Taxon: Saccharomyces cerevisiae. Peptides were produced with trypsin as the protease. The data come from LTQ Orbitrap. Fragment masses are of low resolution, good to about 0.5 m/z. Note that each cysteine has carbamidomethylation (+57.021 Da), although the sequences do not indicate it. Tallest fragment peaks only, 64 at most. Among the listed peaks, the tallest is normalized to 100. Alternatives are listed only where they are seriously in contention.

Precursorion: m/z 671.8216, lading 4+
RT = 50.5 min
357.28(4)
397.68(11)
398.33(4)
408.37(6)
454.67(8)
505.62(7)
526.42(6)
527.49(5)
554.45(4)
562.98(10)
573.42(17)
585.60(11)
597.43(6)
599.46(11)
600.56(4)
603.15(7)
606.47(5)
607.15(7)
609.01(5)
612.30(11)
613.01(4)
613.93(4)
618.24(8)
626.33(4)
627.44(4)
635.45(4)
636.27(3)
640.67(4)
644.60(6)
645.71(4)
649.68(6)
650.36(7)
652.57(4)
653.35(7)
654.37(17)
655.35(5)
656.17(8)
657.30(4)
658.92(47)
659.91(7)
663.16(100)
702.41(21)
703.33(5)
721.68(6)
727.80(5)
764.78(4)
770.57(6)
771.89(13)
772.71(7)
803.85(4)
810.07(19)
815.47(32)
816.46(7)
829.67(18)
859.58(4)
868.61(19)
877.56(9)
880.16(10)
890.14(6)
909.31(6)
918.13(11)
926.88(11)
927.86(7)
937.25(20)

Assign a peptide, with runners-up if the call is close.
QETSNHDNTDTTKPNSVIESEPIK (confidence 99%)

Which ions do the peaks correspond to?
y3 (357.28), y5 (573.42), y6 (702.41), y6 iso1 (703.33), y14 2+ (771.89), y22 3+ (810.07), y7 (815.47), y7 iso1 (816.46), y15 2+ (829.67), y16 2+ (880.16), y17 2+ (937.25)

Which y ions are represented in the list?
y3, y5, y6, y7, y14, y15, y16, y17 and y22.

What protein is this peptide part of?
Eukaryotic initiation factor 4F subunit p130 (TIF4632, P39936), residues 254 to 277.

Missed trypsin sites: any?
No missed sites.